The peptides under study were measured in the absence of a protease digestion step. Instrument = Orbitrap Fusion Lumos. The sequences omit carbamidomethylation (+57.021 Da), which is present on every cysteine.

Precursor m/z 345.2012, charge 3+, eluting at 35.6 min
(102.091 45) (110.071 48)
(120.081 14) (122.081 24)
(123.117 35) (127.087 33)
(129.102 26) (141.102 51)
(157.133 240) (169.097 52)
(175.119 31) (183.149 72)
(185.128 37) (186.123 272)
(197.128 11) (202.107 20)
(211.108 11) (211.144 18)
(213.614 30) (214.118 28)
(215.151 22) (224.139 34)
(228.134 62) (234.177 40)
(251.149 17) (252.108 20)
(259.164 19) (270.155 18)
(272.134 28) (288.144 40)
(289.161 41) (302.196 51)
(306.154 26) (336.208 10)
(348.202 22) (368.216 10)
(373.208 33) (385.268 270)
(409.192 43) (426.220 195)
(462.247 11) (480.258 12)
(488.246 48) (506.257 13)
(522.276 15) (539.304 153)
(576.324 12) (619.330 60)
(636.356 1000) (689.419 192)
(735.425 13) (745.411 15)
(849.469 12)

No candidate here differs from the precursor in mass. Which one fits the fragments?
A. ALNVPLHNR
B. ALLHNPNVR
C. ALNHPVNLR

Candidate A. b and y ions that find a matching peak: 11 for A, 3 for B and 5 for C.

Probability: 0.99
Fragment assignments: 636.356 (y5), 186.123 (NV-CO internal), 157.133 (a2), 426.220 (y3), 539.304 (y4), 183.149 (PL-CO internal), 228.134 (LN internal), 619.330 (y5-NH3), 110.071 (immonium H), 409.192 (y3-NH3), 289.161 (y2), 185.128 (b2), 175.119 (y1), 213.614 (y3++), 272.134 (y2-NH3), 214.118 (NV internal), 348.202 (PLH internal), 252.108 (HN internal), 270.155 (y4++), 211.144 (PL internal), 251.149 (LH internal), 522.276 (y4-NH3), 735.425 (y6), 849.469 (y7), 197.128 (VP internal), 462.247 (PLHN internal), 368.216 (y6++)